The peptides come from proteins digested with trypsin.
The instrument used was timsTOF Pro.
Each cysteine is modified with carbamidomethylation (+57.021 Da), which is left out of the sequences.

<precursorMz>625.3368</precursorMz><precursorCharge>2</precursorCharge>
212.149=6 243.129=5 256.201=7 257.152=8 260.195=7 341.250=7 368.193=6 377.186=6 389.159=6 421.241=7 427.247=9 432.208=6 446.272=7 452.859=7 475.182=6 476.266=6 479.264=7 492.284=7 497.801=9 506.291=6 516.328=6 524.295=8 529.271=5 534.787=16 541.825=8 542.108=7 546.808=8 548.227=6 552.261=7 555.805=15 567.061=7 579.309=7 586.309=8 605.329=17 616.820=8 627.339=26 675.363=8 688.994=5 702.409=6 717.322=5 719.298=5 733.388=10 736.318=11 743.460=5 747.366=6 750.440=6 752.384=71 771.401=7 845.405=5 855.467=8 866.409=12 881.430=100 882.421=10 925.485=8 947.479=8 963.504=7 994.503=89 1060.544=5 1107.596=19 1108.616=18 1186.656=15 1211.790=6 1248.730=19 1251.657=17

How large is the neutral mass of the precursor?
Mass (neutral) 1248.659 Da, computed as (m/z − 1.00728) × 2.

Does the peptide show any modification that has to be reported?
None to report.

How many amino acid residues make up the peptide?
Peptide length = 11 residues.

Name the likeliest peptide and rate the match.
AALIEFETDLK
Confidence in the match: near certain
Not ruled out: none

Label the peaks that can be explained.
260.195: y2, 432.208: y7-H2O++, 476.266: y4, 616.820: precursor-NH3++, 627.339: b6-H2O, 752.384: y6, 881.430: y7, 994.503: y8, 1107.596: y9

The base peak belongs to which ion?
m/z 881.430: y7, the last 7 residues (EFETDLK), charge 1+.

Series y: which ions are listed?
y2, y4, y6, y7, y8 and y9.

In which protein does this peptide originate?
RND family efflux transporter, MFP subunit (SAMN05444388_11473, A0A1M5UNT3), residues 161 to 171.

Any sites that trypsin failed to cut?
There are none.